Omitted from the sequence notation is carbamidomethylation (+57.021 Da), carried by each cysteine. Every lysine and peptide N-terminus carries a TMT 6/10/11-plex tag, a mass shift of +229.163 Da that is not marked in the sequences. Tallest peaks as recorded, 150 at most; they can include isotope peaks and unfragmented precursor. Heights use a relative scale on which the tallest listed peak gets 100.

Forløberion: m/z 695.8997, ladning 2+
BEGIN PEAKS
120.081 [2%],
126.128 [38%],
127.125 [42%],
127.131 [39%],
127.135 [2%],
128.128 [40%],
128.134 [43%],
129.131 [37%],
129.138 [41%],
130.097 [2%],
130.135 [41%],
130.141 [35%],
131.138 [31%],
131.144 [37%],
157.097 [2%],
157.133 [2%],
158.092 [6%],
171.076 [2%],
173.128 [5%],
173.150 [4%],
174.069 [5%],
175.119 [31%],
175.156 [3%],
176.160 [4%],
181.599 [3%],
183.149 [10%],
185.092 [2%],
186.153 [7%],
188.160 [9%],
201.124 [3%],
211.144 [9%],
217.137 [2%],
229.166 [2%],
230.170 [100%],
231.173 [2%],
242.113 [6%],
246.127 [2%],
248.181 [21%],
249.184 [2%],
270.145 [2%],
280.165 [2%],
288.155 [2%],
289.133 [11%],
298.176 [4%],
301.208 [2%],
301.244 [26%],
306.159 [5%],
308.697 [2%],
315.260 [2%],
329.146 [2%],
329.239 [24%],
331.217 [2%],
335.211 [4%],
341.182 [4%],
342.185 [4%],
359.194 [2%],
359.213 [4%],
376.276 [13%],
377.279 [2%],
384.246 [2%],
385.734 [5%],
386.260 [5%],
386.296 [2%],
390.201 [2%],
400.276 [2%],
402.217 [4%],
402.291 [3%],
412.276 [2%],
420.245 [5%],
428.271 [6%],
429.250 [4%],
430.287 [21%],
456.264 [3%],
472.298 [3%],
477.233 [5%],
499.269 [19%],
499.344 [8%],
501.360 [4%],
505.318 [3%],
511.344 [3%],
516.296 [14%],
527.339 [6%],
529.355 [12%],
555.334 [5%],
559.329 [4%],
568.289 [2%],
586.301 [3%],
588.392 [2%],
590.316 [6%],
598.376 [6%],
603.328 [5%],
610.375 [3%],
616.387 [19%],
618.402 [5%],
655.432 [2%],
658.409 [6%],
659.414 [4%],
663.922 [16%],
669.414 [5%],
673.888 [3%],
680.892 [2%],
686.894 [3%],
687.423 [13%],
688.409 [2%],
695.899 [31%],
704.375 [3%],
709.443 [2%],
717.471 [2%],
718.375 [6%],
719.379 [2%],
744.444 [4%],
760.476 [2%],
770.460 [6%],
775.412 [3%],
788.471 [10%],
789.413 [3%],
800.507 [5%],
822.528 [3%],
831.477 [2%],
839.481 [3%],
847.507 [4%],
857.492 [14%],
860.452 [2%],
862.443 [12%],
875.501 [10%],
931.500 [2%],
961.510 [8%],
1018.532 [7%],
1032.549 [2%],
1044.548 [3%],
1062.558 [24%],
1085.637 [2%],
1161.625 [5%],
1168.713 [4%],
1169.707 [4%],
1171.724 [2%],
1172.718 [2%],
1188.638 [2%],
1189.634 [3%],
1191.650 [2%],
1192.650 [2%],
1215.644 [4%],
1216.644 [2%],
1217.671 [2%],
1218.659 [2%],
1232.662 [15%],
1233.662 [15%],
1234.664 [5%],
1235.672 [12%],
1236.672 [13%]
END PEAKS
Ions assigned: 126.128 -> tag reporter; 127.125 -> tag reporter; 127.131 -> tag reporter; 127.135 -> tag reporter; 128.128 -> tag reporter; 128.134 -> tag reporter; 129.131 -> tag reporter; 129.138 -> tag reporter; 130.135 -> tag reporter; 130.141 -> tag reporter; 131.138 -> tag reporter; 131.144 -> tag reporter; 157.097 -> int SP-CO; 158.092 -> y(1)-NH3; 173.128 -> int TV-CO; 175.119 -> y(1); 183.149 -> int PL-CO; 185.092 -> int SP; 201.124 -> int TV; 211.144 -> int PL; 230.170 -> tag ion; 231.173 -> tag ion iso1; 270.145 -> int TVS-H2O; 280.165 -> int SPL-H2O; 288.155 -> int TVS; 289.133 -> y(2)-NH3; 298.176 -> int SPL; 301.244 -> a(1); 306.159 -> y(2); 329.239 -> b(1); 342.185 -> int PLM; 359.194 -> int TVSA; 402.217 -> y(3)-NH3; 402.291 -> a(2); 412.276 -> b(2)-H2O; 430.287 -> b(2); 499.269 -> y(4)-NH3; 501.360 -> a(3); 511.344 -> b(3)-H2O; 516.296 -> y(4); 529.355 -> b(3); 586.301 -> y(5)-NH3; 588.392 -> a(4); 598.376 -> b(4)-H2O; 603.328 -> y(5); 616.387 -> b(4); 669.414 -> b(5)-H2O; 686.894 -> prec-H2O²⁺; 687.423 -> b(5); 695.899 -> prec²⁺; 704.375 -> y(6); 760.476 -> a(6); 770.460 -> b(6)-H2O; 775.412 -> y(7); 788.471 -> b(6); 847.507 -> a(7); 857.492 -> b(7)-H2O; 862.443 -> y(8); 875.501 -> b(7); 961.510 -> y(9); 1044.548 -> y(10)-H2O; 1062.558 -> y(10); 1085.637 -> b(9)
Leading candidate: VTVSATSPLMR (99%)
Modifications: only the fixed ones | Precursor mass error: -0.3 ppm | Backbone bonds with an ion: 9 of 10 | Precursor neutral mass: 1389.785 Da | Order not shown by the fragments: P8-L9

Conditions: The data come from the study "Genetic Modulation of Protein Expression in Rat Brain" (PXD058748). The sample was taken from Rattus norvegicus. The sample: material: whole brain. For digestion, trypsin was used. Fragmentation: HCD; instrument: Orbitrap Fusion.